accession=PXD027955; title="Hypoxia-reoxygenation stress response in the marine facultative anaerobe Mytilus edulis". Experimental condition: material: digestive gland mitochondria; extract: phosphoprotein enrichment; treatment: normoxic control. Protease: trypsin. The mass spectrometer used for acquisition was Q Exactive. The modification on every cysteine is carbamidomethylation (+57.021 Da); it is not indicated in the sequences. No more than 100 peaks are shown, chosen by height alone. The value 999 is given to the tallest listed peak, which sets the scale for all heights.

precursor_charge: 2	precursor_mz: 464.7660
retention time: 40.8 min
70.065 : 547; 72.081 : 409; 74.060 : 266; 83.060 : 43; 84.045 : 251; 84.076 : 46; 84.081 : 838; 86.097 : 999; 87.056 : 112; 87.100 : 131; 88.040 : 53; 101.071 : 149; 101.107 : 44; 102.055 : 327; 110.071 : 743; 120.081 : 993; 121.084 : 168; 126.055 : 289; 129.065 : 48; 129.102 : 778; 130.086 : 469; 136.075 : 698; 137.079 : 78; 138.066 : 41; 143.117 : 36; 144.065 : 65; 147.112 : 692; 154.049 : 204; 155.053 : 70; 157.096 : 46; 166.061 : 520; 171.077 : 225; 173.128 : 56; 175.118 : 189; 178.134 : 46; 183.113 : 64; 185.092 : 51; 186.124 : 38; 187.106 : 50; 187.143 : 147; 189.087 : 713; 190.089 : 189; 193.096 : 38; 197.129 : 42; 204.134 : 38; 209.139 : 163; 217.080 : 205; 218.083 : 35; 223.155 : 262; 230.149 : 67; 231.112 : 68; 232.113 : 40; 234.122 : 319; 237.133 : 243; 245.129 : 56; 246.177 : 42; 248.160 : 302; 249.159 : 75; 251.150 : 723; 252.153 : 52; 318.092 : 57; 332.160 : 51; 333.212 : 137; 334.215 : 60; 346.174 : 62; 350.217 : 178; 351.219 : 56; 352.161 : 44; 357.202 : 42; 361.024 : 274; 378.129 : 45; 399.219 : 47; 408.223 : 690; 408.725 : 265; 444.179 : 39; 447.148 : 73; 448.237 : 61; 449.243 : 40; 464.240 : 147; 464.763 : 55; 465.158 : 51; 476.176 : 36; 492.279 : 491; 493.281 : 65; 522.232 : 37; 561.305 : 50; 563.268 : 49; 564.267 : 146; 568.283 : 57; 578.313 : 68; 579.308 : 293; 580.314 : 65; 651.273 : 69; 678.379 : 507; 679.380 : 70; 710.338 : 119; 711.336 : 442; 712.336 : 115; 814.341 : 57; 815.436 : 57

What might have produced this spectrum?
IHVSPFTK
Est. probability: 99%

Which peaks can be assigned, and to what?
86.097,immonium L/I
120.081,immonium F
84.081,immonium K-NH3
129.102,y1-H2O
110.071,immonium H
251.150,b2
147.112,y1
408.223,y7++
70.065,immonium P
678.379,y6
492.279,y4
130.086,y1-NH3
72.081,immonium V
248.160,y2
579.308,y5
74.060,immonium T
408.725,y7++ M+1
223.155,a2
237.133,internal HV
350.217,b3
121.084,immonium F M+1
209.139,internal HV-CO
87.100,immonium L/I M+1
679.380,y6 M+1
230.149,y2-H2O
580.314,y5 M+1
493.281,y4 M+1
346.174,internal PFT
815.436,y7
245.129,internal PF
351.219,b3 M+1
464.763,precursor++
252.153,b2 M+1
332.160,internal SPF
185.092,internal SP
561.305,y5-H2O
187.106,internal VS
399.219,y7-H2O++
157.096,internal SP-CO
101.107,immonium K

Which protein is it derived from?
Guanylate cyclase (MEDL_48996, A0A8S3TZ56), residues 1014 to 1021.

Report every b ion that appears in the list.
b2 and b3.

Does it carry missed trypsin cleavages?
The peptide contains none.

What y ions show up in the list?
y1, y2, y4, y5, y6 and y7.